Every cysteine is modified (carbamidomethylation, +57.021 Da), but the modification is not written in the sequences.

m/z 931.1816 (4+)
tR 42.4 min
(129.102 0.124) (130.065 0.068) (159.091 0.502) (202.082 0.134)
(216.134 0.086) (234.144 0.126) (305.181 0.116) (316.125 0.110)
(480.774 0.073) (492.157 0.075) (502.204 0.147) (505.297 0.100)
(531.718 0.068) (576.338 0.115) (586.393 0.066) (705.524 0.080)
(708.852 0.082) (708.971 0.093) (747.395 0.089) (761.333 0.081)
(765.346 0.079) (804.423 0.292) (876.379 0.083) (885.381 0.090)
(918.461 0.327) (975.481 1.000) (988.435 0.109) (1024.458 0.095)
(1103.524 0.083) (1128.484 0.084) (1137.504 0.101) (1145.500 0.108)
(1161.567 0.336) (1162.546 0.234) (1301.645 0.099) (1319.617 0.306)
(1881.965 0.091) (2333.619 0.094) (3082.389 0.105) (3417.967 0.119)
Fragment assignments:
234.144,y2 +SK
305.181,y3 +A
505.297,y5 +SL
576.338,y6 +A
747.395,y8 +GN
804.423,y9 +G
918.461,y10 +N
975.481,y11 +G
1161.567,y12 +W
1319.617,y14 +GT
202.082,b2 +NS
316.125,b3 +N
502.204,b4 +W
129.102,y1-H2O
216.134,y2-H2O
159.091,imm W
Possible sequences:
* NSNWESSASKPVSGWGEGGQNEIGTWGNGGNASLASK selected as M+1 (prob. 0.85)
Mods: none
Share of listed intensity explained: 63%
Protein match: Trinucleotide repeat-containing gene 6B protein (TNRC6B, Q9UPQ9)
Protein positions: 758-794

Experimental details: The sample comes from Homo sapiens. Proteins were cut into peptides with trypsin. Fragmented by HCD.